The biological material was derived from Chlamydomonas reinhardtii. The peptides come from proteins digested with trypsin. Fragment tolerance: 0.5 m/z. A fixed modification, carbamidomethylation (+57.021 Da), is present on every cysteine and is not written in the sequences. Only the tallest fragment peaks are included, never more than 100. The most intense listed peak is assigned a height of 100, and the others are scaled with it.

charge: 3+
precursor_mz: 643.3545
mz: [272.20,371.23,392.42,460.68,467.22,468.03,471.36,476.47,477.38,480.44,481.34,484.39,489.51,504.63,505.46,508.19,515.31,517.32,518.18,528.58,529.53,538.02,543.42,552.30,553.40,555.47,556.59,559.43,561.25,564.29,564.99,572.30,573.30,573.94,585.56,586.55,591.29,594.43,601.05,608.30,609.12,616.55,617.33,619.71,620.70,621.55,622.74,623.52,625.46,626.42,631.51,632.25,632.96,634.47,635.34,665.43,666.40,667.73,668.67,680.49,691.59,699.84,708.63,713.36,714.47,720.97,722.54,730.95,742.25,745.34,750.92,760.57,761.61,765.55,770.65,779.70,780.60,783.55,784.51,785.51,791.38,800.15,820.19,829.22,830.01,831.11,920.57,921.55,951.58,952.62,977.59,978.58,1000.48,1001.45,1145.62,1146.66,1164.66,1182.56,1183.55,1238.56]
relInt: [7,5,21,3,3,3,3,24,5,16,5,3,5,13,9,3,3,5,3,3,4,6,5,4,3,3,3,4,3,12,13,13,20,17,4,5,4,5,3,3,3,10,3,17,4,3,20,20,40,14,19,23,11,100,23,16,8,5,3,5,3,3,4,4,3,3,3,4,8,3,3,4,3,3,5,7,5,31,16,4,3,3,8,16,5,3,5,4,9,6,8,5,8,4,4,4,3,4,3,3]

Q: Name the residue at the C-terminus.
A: Arginine, i.e. R.

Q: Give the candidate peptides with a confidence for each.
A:
1. THLEIAPGTGPAPTTLVPR	0.99

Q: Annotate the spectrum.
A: 783.55 y7, 476.47 y9++, 632.25 y13++, 392.42 y7++, 573.30 b12++, 784.51 y7 isotope, 665.43 b6, 829.22 b17++, 480.44 b10-H2O++, 564.29 b12-H2O++, 951.58 y9, 977.59 b10, 820.19 b17-H2O++, 666.40 b6 isotope, 272.20 y2, 952.62 y9 isotope, 978.58 b10 isotope, 371.23 y3, 594.43 b5, 920.57 b9, 585.56 y5, 1145.62 b12, 765.55 y7-H2O, 484.39 y4